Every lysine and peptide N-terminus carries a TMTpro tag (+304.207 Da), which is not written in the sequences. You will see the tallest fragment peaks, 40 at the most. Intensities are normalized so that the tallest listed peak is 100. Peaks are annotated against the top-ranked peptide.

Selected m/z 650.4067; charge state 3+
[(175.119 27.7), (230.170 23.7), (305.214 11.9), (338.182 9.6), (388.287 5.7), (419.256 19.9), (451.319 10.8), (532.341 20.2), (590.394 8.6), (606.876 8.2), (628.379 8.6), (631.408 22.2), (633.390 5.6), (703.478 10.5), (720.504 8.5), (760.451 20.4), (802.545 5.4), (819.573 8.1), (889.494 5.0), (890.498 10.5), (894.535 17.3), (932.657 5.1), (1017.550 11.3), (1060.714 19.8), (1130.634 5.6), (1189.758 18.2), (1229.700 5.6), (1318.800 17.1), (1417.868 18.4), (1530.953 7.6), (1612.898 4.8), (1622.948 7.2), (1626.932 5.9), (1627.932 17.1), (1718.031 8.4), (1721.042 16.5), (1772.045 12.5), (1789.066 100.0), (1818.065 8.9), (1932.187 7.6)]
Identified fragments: {"y1 +R": 175.119, "y3 +LK": 720.504, "y4 +V": 819.573, "y5 +L": 932.657, "y6 +Q": 1060.714, "y7 +E": 1189.758, "y8 +E": 1318.800, "y9 +V": 1417.868, "y10 +I": 1530.953, "b1 +N": 419.256, "b2 +I": 532.341, "b3 +V": 631.408, "b4 +E": 760.451, "b5 +E": 889.494, "b6 +Q": 1017.550, "b7 +L": 1130.634, "b8 +V": 1229.700, "y2-NH3": 590.394, "y3-NH3": 703.478, "y4-NH3": 802.545, "tag ion": 305.214}
Candidate sequences:
1. NIVEEQLVLKR (prob. 0.99)
Mods: only the fixed ones
Monoisotopic mass: 1948.1966 Da
Error: +0.8 ppm
Source protein: Complex I assembly factor ACAD9, mitochondrial (Acad9, Q8JZN5)
Protein positions: 526-536
Neutral mass: 1948.198 Da
Order not fixed by the main ion series: L9-K10

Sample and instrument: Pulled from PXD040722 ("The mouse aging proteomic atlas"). Species of origin: Mus musculus. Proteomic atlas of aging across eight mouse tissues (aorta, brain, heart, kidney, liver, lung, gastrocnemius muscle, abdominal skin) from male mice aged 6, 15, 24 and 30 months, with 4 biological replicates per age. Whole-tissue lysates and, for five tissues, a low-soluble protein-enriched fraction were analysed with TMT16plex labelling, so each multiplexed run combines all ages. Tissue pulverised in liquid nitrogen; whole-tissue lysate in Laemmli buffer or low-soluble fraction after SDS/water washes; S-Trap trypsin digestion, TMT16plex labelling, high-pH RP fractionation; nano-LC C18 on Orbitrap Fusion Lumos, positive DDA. Conditions of this sample: strain: C57BL/6J; genotype: wild type; mixed in run: ages 6, 15, 24 and 30 months. The proteins were cleaved with trypsin. Spectrometer: Orbitrap Fusion Lumos.